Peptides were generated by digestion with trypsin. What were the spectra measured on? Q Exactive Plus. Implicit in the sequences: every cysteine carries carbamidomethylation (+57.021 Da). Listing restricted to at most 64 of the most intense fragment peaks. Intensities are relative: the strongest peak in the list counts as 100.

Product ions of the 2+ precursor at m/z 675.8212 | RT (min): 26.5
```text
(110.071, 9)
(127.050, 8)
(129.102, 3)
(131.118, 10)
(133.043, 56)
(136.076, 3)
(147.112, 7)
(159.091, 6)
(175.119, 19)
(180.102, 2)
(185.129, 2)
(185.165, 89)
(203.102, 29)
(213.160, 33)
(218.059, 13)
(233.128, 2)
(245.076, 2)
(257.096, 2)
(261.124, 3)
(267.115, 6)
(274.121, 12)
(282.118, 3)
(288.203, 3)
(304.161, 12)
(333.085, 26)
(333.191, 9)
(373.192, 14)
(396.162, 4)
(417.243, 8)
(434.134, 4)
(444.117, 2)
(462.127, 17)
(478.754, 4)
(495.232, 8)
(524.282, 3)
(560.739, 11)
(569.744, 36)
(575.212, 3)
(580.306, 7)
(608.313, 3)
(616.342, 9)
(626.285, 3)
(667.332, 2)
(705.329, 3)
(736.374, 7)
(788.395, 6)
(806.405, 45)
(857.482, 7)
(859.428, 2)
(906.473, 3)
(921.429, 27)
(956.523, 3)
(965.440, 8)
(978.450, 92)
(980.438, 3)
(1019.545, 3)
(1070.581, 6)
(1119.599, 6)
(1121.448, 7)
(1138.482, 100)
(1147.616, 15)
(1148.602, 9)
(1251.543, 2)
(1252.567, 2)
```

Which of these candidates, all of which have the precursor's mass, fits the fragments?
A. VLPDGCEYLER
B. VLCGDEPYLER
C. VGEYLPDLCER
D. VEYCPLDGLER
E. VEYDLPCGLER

VLCGDEPYLER, option B.

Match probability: 99%
Annotated peaks: 133.04 = immonium C(cam), 136.08 = immonium Y, 175.12 = y1, 185.17 = a2, 213.16 = b2, 218.06 = internal CG, 233.13 = internal PY-CO, 245.08 = internal DE, 261.12 = internal PY, 274.12 = internal LC, 304.16 = y2, 333.09 = internal CGD, 373.19 = b3, 417.24 = y3, 462.13 = internal CGDE, 560.74 = y9-H2O++, 569.74 = y9++, 580.31 = y4, 626.29 = y10++, 788.40 = y6-H2O, 806.41 = y6, 921.43 = y7, 978.45 = y8, 1121.45 = y9-NH3, 1138.48 = y9
Likely co-fragmented peptide: GSHNVLQPSVWK, charge 2, m/z 676.36; its peaks: 147.11 = y1, 282.12 = b3, 333.19 = y2, 396.16 = b4, 495.23 = b5, 608.31 = b6, 616.34 = y5, 736.37 = b7, 857.48 = y7